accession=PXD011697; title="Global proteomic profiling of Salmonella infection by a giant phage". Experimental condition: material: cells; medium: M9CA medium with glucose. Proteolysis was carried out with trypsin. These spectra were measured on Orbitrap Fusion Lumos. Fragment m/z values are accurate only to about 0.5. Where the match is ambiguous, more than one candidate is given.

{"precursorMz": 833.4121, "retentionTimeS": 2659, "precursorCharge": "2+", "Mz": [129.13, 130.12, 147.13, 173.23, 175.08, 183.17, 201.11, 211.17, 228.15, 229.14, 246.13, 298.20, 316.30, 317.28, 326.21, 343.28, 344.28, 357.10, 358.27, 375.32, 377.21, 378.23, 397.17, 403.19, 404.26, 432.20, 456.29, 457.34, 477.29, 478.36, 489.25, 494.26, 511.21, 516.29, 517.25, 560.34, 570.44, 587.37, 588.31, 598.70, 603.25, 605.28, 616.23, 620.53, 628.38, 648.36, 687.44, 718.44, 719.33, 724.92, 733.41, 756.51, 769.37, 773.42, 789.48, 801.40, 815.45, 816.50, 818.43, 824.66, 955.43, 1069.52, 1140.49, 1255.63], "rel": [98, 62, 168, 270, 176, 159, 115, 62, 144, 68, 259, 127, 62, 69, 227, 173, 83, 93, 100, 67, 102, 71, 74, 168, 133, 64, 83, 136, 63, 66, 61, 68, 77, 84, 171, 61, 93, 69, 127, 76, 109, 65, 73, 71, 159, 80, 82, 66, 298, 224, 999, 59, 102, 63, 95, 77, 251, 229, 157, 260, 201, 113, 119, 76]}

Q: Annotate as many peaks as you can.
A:
ion	m/z
y1 +R	175.08
y2 +A	246.13
y3 +E	375.32
y5 +TE	605.28
y6 +N	719.33
y7 +V	818.43
y8 +H	955.43
y8++	478.36
y9 +N	1069.52
y10 +A	1140.49
y11 +D	1255.63
y11++	628.38
y13++ +PL	733.41
b2 +SL	201.11
b3 +P	298.20
y2-H2O	228.15
y3-H2O	357.10
y5-H2O	587.37
y5-NH3	588.31
y7-NH3	801.40
b2-H2O	183.17
a2	173.23
precursor-H2O++	824.66

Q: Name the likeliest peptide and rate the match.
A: SLPLDANHVNTEEAR
Confidence: 0.99

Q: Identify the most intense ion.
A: The peak at m/z 733.41 belongs to y13++, i.e. the last 13 residues (PLDANHVNTEEAR), charge 2+.

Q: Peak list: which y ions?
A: y1, y2, y3, y5, y6, y7, y8, y9, y10, y11 and y13.